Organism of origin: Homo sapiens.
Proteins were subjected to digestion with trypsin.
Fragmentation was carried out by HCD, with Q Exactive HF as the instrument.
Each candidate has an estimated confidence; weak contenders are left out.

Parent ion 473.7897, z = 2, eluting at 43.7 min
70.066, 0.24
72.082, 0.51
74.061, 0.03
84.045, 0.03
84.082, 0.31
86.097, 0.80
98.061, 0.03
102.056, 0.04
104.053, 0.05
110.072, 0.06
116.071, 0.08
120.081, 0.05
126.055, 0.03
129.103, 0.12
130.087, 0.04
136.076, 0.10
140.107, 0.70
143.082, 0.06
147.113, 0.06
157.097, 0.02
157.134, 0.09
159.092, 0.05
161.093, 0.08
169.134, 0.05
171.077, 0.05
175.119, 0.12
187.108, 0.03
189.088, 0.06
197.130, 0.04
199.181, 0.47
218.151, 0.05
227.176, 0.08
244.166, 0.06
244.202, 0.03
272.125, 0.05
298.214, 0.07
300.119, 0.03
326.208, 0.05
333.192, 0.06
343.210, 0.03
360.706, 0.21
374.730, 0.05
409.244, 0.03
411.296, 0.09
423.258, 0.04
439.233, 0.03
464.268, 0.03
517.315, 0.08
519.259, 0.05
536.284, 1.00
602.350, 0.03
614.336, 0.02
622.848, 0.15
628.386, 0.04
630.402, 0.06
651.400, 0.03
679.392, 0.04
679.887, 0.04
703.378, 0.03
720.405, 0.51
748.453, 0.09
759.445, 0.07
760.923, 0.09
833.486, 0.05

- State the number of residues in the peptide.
  7 residues long.

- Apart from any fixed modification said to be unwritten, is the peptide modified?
  Yes, it has propionylation on K3.

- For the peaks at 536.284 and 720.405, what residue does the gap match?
  The step is 184.121; lysine (K) with propionylation has residue mass 184.121 and matches it.

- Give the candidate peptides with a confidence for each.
  LIK(prop)PYTR, probability 0.90

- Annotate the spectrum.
  70.066 is imm P | 74.061 is imm T | 86.097 is imm L/I | 136.076 is imm Y | 175.119 is y1 | 199.181 is a2 | 227.176 is b2 | 298.214 is int. IK(prop) | 360.706 is y5^2 | 411.296 is b3 | 439.233 is y3 | 519.259 is y4-17 | 536.284 is y4 | 703.378 is y5-17 | 720.405 is y5 | 833.486 is y6

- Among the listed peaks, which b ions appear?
  b2 and b3.

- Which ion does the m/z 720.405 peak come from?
  m/z 720.405 is identified as y5, representing the last 5 residues (KPYTR), charge 1+.

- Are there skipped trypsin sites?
  No, none.